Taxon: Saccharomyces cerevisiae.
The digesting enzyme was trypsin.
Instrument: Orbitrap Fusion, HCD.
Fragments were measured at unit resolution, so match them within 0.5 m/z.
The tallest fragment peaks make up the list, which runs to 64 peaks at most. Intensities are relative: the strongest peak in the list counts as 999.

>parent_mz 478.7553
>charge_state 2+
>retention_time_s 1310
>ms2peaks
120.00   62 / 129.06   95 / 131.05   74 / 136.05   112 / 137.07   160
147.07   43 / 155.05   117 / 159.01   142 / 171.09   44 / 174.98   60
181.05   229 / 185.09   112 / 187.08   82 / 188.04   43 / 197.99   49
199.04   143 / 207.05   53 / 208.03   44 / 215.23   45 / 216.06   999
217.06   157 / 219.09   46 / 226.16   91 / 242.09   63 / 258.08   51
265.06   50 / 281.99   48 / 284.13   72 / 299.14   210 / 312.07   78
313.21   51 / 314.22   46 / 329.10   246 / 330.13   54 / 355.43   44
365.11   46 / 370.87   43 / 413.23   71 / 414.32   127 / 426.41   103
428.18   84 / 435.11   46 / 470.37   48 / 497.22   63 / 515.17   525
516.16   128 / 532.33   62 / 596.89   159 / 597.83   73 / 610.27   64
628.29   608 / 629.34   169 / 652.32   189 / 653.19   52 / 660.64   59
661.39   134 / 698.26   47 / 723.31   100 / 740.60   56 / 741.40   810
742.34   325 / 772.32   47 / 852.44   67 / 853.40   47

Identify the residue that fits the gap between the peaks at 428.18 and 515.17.
The gap amounts to 86.99; the matching residue is serine (S) at residue mass 87.03.

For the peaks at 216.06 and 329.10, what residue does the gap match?
The peaks are 113.04 apart, matching leucine or isoleucine (L/I) with residue mass 113.08.

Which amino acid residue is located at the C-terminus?
R (arginine).

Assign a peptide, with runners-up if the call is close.
SQLLSENR(+10.01) (99%)

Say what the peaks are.
185.09 = y1; 197.99 = b2-18; 199.04 = b2-17; 216.06 = b2; 258.08 = y4^2; 299.14 = y2; 312.07 = b3-17; 329.10 = b3; 426.41 = y7-18^2; 428.18 = y3; 497.22 = y4-18; 515.17 = y4; 516.16 = y4+i; 610.27 = y5-18; 628.29 = y5; 629.34 = y5+i; 723.31 = y6-18; 741.40 = y6; 742.34 = y6+i; 772.32 = b7; 852.44 = y7-17; 853.40 = y7-17+i

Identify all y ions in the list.
y1, y2, y3, y4, y5 and y6.